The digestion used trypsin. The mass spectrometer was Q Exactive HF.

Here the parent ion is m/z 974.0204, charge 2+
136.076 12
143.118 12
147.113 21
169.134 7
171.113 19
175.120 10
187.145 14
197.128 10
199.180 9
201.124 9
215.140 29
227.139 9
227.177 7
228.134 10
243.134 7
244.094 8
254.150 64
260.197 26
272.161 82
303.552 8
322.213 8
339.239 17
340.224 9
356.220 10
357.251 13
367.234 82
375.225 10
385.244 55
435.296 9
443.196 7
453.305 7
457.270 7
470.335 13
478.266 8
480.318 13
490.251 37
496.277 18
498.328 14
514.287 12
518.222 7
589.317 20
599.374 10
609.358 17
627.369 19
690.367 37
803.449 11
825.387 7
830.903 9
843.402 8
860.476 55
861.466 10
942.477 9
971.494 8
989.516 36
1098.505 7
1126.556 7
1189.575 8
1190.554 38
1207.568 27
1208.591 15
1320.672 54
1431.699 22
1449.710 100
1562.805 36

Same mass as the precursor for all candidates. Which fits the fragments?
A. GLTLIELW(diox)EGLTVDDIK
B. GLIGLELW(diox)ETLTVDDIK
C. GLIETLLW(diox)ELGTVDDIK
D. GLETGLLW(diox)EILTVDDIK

Answer: A
Count the b and y ions that match: 18 for A, 8 for B, 13 for C and 8 for D.

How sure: 0.90
Annotated peaks: 147.113 (y1) | 260.197 (y2) | 375.225 (y3) | 490.251 (y4) | 589.317 (y5) | 690.367 (y6) | 803.449 (y7) | 860.476 (y8) | 989.516 (y9) | 1207.568 (y10) | 1320.672 (y11) | 1449.710 (y12) | 1562.805 (y13) | 171.113 (b2) | 272.161 (b3) | 385.244 (b4) | 498.328 (b5) | 627.369 (b6) | 971.494 (y9-H2O) | 1189.575 (y10-H2O) | 1190.554 (y10-NH3) | 1431.699 (y12-H2O) | 254.150 (b3-H2O) | 367.234 (b4-H2O) | 480.318 (b5-H2O) | 609.358 (b6-H2O) | 143.118 (a2) | 357.251 (a4) | 470.335 (a5) | 599.374 (a6) | 187.145 (internal LT-CO) | 197.128 (internal LT-H2O) | 199.180 (internal LI-CO) | 201.124 (internal TV) | 215.140 (internal LT) | 227.177 (internal LI) | 243.134 (internal IE) | 356.220 (internal LIE) | 518.222 (internal LW(diox)EG)